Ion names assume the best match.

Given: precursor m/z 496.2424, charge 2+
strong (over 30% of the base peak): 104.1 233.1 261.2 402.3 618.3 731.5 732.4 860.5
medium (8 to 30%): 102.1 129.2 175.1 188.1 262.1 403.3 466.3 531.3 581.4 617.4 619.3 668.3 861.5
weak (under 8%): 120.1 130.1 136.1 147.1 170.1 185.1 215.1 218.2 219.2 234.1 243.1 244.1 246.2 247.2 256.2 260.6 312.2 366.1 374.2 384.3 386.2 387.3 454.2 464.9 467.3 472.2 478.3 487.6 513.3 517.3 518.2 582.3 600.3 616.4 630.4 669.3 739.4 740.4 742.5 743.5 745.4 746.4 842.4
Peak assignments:
ion	m/z
y1 +K	147.1
y2 +A	218.2
y4 +PS	402.3
y5 +E	531.3
y6 +S	618.3
y7 +I	731.5
y8 +E	860.5
b2 +ME	261.2
b3 +I	374.2
y1-H2O	129.2
y4-H2O	384.3
y5-H2O	513.3
y6-H2O	600.3
y8-H2O	842.4
b2-H2O	243.1
a2	233.1
a7	746.4
y4 isotope	403.3
y6 isotope	619.3
y7 isotope	732.4
y8 isotope	861.5
What it could be:
#1 MEISEPSAK	0.99
Modified residues: none; Theoretical neutral mass: 990.4692 Da; Error: +1.1 ppm; Bond coverage: 7 of 8; Source protein: Single-strand binding protein/Primosomal replication protein n (Ccel_1522, B8I248); Protein positions: 204-212; Taxon: Ruminiclostridium cellulolyticum; Order taken from the database: P6-S7

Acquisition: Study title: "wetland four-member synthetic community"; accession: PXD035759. Conditions of this sample: organism: Ruminiclostridium cellulolyticum + Desulfovibrio vulgaris + Methanospirillum hungatei + Methanosaeta concilii; strain: H10 + Hildenborough + JF-1 + GP6; material: cells (quad-culture cell pellet); medium: modified VM medium with 10 g/L cellulose. Peptides were generated by digestion with trypsin. Acquisition: HCD on LTQ Orbitrap Elite. The fragment scans are low resolution (about ±0.5 m/z).